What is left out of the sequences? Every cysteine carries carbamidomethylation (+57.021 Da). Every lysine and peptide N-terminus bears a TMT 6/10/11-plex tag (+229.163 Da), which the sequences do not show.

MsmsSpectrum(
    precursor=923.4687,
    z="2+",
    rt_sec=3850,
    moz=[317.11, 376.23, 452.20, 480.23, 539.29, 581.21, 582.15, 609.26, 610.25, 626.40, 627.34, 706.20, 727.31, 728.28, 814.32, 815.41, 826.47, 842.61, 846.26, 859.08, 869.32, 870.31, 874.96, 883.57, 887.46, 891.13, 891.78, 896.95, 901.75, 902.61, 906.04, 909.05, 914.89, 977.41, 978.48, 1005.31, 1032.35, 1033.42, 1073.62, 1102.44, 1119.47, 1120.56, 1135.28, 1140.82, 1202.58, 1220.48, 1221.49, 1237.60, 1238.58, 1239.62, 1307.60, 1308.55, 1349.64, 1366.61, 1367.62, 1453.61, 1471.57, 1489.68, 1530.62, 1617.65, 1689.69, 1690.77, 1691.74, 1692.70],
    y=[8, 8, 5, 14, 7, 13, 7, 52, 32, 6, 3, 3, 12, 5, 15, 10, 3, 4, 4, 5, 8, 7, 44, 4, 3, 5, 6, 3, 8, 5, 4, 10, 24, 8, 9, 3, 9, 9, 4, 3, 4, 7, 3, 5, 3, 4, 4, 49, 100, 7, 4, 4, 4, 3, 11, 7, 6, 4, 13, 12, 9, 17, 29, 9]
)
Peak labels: 317.11 b1 | 376.23 y1 | 452.20 a2 | 480.23 b2 | 539.29 y2 | 581.21 a3 | 609.26 b3 | 626.40 y3 | 706.20 b4 | 727.31 y4 | 728.28 y4 isotope | 814.32 y5 | 815.41 y5 isotope | 869.32 b5 | 977.41 y6 | 1032.35 b6 | 1102.44 b7-NH3 | 1119.47 b7 | 1202.58 b8-H2O | 1220.48 b8 | 1221.49 b8 isotope | 1237.60 y8 | 1307.60 b9 | 1349.64 y9-NH3 | 1366.61 y9 | 1453.61 b10-NH3
Likeliest peptide: SYEPYYSTSYK - 99%
Precursor error: -0.5 ppm
Matched intensity: 38%
Termini: one end was not made by the enzyme
Order not fixed by the main ion series: none

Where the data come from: The material is from Homo sapiens. The peptides result from digestion with trypsin. Tandem mass spectra were obtained on Orbitrap Fusion by means of CID fragmentation. Expect fragment mass errors of up to 0.5 m/z.